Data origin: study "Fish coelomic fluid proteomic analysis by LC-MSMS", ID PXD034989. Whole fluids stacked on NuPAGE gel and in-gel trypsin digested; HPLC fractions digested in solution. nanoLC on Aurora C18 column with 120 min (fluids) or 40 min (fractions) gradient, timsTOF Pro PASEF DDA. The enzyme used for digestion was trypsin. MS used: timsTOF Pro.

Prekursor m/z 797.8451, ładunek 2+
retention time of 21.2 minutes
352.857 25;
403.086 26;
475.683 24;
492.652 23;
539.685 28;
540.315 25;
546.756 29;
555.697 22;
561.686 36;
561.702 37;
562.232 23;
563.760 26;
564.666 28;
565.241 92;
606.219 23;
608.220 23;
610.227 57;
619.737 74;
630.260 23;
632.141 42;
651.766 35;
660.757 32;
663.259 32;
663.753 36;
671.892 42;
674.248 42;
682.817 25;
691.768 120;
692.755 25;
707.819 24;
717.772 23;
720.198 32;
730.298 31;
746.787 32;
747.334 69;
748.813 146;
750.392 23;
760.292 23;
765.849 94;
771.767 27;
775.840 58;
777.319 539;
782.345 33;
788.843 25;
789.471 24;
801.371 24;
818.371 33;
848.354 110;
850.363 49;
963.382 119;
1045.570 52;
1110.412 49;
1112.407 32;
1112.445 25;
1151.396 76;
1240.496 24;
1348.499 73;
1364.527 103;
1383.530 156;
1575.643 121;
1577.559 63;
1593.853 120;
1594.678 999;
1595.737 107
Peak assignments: y4 565.241, y6 +PD 777.319, y7 +A 848.354, y8 +D 963.382, y9 +M[Oxidation] 1110.412, y10++ +Q 619.737, y11++ +S 663.259, y12++ +G 691.768, b7 747.334, b8 +A 818.371, y6-NH3 760.292, y12-H2O 1364.527, b7-NH3 730.298, p-CH4SO++ 765.849, p-H2O++ 788.843, p 1594.678
Candidates, best first:
* VLGSQM[Oxidation]DAPDTC[Carbamidomethyl]ER: very strong
Formula: C62H103N19O26S2; Calculated mass: 1593.6763 Da; Precursor error: -0.4 ppm; Intensity explained: 54%; Bond coverage: 8 of 13; Precursor neutral mass: 1593.676 Da